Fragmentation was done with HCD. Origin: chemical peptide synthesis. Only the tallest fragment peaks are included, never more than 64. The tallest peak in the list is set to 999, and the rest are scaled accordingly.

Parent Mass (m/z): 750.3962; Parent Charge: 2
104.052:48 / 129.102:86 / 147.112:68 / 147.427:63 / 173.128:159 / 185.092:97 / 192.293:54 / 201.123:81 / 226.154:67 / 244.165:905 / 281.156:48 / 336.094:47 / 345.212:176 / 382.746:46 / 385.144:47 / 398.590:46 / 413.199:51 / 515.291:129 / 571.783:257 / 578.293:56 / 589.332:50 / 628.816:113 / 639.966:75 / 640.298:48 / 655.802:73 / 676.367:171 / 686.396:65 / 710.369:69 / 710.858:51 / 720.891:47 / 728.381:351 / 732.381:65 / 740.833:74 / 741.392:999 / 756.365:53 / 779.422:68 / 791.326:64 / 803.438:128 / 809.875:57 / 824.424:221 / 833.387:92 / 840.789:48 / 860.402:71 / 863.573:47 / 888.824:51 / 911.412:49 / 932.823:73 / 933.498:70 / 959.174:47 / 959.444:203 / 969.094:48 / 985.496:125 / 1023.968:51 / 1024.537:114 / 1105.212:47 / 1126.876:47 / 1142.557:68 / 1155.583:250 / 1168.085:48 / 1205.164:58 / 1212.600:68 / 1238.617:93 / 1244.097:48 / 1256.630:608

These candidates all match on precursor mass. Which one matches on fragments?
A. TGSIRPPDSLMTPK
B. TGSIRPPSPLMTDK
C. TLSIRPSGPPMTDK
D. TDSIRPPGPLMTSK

Candidate A, TGSIRPPDSLMTPK.

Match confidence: 99%
Annotation: 104.052 immonium M, 129.102 y1-H2O, 147.112 y1, 173.128 SI-CO internal, 201.123 SI internal, 226.154 y2-H2O, 244.165 y2, 345.212 y3, 413.199 PDSL internal, 515.291 b5, 578.293 b11++, 589.332 y5, 628.816 b12++, 676.367 y6, 741.392 precursor-H2O++, 824.424 b8, 985.496 y9, 1024.537 b10, 1155.583 b11, 1238.617 b12-H2O, 1256.630 b12